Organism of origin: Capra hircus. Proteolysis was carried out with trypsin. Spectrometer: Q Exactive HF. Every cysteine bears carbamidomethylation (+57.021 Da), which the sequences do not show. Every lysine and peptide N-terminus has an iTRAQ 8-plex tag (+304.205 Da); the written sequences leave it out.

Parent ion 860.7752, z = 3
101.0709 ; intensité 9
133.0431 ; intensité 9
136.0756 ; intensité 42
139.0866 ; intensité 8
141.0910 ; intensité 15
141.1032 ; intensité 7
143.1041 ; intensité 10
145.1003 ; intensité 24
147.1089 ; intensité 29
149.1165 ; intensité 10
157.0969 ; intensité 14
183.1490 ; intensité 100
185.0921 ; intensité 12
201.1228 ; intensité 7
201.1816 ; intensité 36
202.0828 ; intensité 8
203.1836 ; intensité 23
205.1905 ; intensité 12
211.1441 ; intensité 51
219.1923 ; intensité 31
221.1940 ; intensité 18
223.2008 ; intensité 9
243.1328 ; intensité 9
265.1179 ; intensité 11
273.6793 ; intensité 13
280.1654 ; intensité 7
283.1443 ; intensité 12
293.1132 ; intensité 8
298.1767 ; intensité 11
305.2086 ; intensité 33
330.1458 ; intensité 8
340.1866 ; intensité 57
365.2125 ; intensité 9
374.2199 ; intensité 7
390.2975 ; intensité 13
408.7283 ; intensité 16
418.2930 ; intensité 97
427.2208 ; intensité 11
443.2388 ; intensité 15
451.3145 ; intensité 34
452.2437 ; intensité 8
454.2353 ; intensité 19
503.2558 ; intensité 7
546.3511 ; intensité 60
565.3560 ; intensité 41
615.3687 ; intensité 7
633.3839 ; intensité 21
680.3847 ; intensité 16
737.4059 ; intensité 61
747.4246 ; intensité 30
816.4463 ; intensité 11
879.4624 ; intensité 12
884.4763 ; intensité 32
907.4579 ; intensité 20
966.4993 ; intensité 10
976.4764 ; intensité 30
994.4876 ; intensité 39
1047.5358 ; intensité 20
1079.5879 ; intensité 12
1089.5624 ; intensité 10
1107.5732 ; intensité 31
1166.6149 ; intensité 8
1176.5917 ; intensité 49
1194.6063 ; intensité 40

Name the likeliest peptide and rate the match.
IQSNCSLSPIEYFGDNK
Reliability: 0.99
Competing matches: n/a

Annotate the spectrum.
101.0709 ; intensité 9 imm Q
133.0431 ; intensité 9 imm C(cam)
136.0756 ; intensité 42 imm Y
139.0866 ; intensité 8 none
141.0910 ; intensité 15 none
141.1032 ; intensité 7 none
143.1041 ; intensité 10 none
145.1003 ; intensité 24 none
147.1089 ; intensité 29 none
149.1165 ; intensité 10 none
157.0969 ; intensité 14 internal-SP-CO
183.1490 ; intensité 100 internal-PI-CO
185.0921 ; intensité 12 internal-SP
201.1228 ; intensité 7 internal-SL
201.1816 ; intensité 36 none
202.0828 ; intensité 8 internal-SN
203.1836 ; intensité 23 none
205.1905 ; intensité 12 none
211.1441 ; intensité 51 internal-PI
219.1923 ; intensité 31 none
221.1940 ; intensité 18 none
223.2008 ; intensité 9 none
243.1328 ; intensité 9 internal-IE
265.1179 ; intensité 11 internal-EY-CO
273.6793 ; intensité 13 none
280.1654 ; intensité 7 internal-LSP-H2O
283.1443 ; intensité 12 none
293.1132 ; intensité 8 internal-EY
298.1767 ; intensité 11 internal-LSP
305.2086 ; intensité 33 tag ion
330.1458 ; intensité 8 none
340.1866 ; intensité 57 internal-PIE
365.2125 ; intensité 9 none
374.2199 ; intensité 7 none
390.2975 ; intensité 13 a1
408.7283 ; intensité 16 none
418.2930 ; intensité 97 b1
427.2208 ; intensité 11 none
443.2388 ; intensité 15 none
451.3145 ; intensité 34 y1
452.2437 ; intensité 8 none
454.2353 ; intensité 19 none
503.2558 ; intensité 7 none
546.3511 ; intensité 60 b2
565.3560 ; intensité 41 y2
615.3687 ; intensité 7 b3-H2O
633.3839 ; intensité 21 b3
680.3847 ; intensité 16 y3
737.4059 ; intensité 61 y4
747.4246 ; intensité 30 b4
816.4463 ; intensité 11 none
879.4624 ; intensité 12 a5
884.4763 ; intensité 32 y5
907.4579 ; intensité 20 b5
966.4993 ; intensité 10 a6
976.4764 ; intensité 30 b6-H2O
994.4876 ; intensité 39 b6
1047.5358 ; intensité 20 y6
1079.5879 ; intensité 12 none
1089.5624 ; intensité 10 b7-H2O
1107.5732 ; intensité 31 b7
1166.6149 ; intensité 8 a8
1176.5917 ; intensité 49 y7
1194.6063 ; intensité 40 b8

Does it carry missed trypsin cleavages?
Zero missed sites.

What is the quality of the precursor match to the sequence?
The theoretical m/z is 860.7790, which gives an error of -4.4 ppm.

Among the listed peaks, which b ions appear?
b1, b2, b3, b4, b5, b6, b7 and b8.

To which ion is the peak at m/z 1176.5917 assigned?
The peak at m/z 1176.5917 comes from y7, that is, the last 7 residues (EYFGDNK), charge 1+.